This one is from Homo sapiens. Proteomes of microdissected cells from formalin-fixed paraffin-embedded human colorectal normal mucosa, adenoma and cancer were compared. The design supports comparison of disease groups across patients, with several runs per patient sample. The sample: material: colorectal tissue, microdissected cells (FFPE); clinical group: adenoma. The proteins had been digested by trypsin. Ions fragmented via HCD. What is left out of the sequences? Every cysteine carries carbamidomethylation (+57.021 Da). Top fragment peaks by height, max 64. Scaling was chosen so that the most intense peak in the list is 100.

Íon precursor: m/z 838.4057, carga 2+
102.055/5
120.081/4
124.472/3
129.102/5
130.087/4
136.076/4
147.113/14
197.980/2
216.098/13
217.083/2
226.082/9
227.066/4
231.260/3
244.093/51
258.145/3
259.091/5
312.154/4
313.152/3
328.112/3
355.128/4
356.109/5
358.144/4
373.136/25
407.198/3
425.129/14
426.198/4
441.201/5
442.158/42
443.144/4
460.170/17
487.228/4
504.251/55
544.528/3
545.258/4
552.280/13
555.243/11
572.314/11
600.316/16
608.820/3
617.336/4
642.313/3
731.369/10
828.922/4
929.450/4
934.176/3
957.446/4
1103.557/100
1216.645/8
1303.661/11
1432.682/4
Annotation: 147.11 is y_1 +K, 407.20 is y_3 +ME, 504.25 is y_4 +P, 617.34 is y_5 +L, 731.37 is y_6 +N, 1103.56 is y_9 +PFQ, 552.28 is y_9++, 1216.65 is y_10 +L, 608.82 is y_10++, 1303.66 is y_11 +S, 244.09 is b_2 +NE, 373.14 is b_3 +E, 460.17 is b_4 +S, 129.10 is y_1-H2O, 130.09 is y_1-NH3, 258.15 is y_2-H2O, 487.23 is y_4-NH3, 600.32 is y_5-NH3, 226.08 is b_2-H2O, 227.07 is b_2-NH3, 355.13 is b_3-H2O, 356.11 is b_3-NH3, 442.16 is b_4-H2O, 443.14 is b_4-NH3, 555.24 is b_5-H2O, 216.10 is a_2, 217.08 is ES internal, 259.09 is EE internal, 358.14 is PME internal, 102.06 is immonium E, 120.08 is immonium F
Likeliest peptide: NEESLPFQNLPMEK
How sure: 99%
Mods: none
Formula: C73H114N18O25S
Calculated mass: 1674.7923 Da
Cleavages seen: 9 of 13
Taxon: Homo sapiens
Measured neutral mass: 1674.797 Da
Stretches of unproven order: N1-E2, P6-Q8, M12-E13